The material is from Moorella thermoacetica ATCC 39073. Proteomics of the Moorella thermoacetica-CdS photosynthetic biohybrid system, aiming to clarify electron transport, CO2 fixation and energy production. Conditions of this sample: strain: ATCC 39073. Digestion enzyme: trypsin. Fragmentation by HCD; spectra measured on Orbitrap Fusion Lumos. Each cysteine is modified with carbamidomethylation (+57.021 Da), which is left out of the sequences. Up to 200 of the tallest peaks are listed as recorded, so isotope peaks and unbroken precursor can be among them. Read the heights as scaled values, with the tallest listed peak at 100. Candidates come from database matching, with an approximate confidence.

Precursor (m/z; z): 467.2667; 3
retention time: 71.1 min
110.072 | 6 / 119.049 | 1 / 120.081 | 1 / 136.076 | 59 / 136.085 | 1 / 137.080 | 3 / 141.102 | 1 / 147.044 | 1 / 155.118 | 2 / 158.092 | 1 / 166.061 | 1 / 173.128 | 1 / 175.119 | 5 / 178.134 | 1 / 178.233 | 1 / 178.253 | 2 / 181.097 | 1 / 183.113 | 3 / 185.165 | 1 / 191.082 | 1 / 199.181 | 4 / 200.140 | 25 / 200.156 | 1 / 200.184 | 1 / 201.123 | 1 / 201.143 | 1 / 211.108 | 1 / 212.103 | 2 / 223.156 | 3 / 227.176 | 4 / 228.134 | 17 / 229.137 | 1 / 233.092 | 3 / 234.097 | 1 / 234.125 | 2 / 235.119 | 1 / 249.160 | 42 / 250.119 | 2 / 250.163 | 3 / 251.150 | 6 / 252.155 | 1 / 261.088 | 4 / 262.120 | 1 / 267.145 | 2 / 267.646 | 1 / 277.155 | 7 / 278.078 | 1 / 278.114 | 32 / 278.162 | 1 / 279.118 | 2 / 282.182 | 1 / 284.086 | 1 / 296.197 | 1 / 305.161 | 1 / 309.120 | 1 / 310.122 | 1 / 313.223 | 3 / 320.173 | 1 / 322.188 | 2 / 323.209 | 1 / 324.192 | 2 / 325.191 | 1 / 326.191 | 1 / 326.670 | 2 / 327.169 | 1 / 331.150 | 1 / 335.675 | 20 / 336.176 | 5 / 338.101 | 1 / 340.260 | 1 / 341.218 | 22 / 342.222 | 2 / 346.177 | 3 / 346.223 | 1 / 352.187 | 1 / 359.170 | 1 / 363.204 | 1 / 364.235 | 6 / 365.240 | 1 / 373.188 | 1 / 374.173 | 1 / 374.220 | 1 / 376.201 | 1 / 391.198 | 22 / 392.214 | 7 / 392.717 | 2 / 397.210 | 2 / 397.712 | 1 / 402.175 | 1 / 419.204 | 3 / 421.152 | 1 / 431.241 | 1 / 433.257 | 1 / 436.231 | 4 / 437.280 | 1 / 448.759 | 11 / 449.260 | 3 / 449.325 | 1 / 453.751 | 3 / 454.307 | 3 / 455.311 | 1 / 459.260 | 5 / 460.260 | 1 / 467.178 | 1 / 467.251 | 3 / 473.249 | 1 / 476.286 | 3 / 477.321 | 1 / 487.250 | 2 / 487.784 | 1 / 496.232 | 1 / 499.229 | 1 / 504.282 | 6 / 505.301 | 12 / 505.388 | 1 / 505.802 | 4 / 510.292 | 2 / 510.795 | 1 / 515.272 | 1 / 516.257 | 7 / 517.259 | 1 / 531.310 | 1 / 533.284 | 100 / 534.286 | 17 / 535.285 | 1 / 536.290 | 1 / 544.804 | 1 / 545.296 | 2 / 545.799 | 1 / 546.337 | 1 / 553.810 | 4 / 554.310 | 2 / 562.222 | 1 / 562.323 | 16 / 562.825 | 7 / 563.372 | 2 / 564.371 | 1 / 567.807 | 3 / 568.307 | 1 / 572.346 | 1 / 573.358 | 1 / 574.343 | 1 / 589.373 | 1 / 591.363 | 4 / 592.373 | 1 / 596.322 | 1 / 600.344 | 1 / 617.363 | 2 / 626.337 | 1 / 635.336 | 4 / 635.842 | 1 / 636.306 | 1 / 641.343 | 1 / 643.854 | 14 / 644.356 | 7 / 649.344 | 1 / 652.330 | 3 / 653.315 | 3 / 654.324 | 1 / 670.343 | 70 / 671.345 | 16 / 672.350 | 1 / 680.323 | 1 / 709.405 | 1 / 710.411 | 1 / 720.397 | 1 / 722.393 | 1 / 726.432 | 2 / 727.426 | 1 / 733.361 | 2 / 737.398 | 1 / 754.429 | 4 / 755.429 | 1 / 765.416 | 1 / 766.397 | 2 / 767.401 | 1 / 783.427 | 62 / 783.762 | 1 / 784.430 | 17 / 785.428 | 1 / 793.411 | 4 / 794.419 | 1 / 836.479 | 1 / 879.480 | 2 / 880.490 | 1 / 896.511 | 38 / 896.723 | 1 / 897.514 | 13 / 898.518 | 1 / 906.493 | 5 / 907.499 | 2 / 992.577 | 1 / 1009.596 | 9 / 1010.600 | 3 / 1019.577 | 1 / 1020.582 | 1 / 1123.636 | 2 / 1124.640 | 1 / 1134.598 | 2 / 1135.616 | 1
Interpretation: IYNLLLHPNFR - high, 99%
Calculated mass: 1398.7772 Da | Precursor mass error: +0.8 ppm | Matched intensity: 86% | Measured neutral mass: 1398.778 Da
Fragment assignments:
175.119	y1+
322.188	y2+
436.231	y3+
533.284	y4+
267.145	y4++
670.343	y5+
335.675	y5++
783.427	y6+
392.214	y6++
896.511	y7+
448.759	y7++
1009.596	y8+
505.301	y8++
1123.636	y9+
562.323	y9++
643.854	y10++
277.155	b2+
391.198	b3+
504.282	b4+
617.363	b5+
158.092	y1-NH3+
305.161	y2-NH3+
419.204	y3-NH3+
515.272	y4-H2O+
516.257	y4-NH3+
653.315	y5-NH3+
766.397	y6-NH3+
879.480	y7-NH3+
992.577	y8-NH3+
553.810	y9-NH3++
635.336	y10-NH3++
373.188	b3-H2O+
374.173	b3-NH3+
487.250	b4-NH3+
600.344	b5-NH3+
249.160	a2+
363.204	a3+
476.286	a4+
589.373	a5+
199.181	int. LL-CO
200.140	int. NL-CO
212.103	int. PN
223.156	int. LH-CO
227.176	int. LL
228.134	int. NL
234.125	int. NF-CO
235.119	int. HP
250.119	int. YN-CO
251.150	int. LH
262.120	int. NF
278.114	int. YN
340.260	int. LLL
341.218	int. NLL
359.170	int. PNF
364.235	int. LLH
477.321	int. LLLH
496.232	int. HPNF
110.072	imm(H)
120.081	imm(F)
136.076	imm(Y)
137.080	imm(Y) isotope
200.184	int. LL-CO isotope
229.137	int. NL isotope
250.163	a2+ isotope
252.155	int. LH isotope
267.646	y4++ isotope
279.118	int. YN isotope
336.176	y5++ isotope
342.222	int. NLL isotope
365.240	int. LLH isotope
392.717	y6++ isotope
449.260	y7++ isotope
505.802	y8++ isotope
517.259	y4-NH3+ isotope
534.286	y4+ isotope
535.285	y4+ 2nd isotope
554.310	y9-NH3++ isotope
562.825	y9++ isotope
635.842	y10-NH3++ isotope
644.356	y10++ isotope
654.324	y5-NH3+ isotope
671.345	y5+ isotope
672.350	y5+ 2nd isotope
767.401	y6-NH3+ isotope
784.430	y6+ isotope
785.428	y6+ 2nd isotope
880.490	y7-NH3+ isotope
897.514	y7+ isotope
898.518	y7+ 2nd isotope
1010.600	y8+ isotope
1124.640	y9+ isotope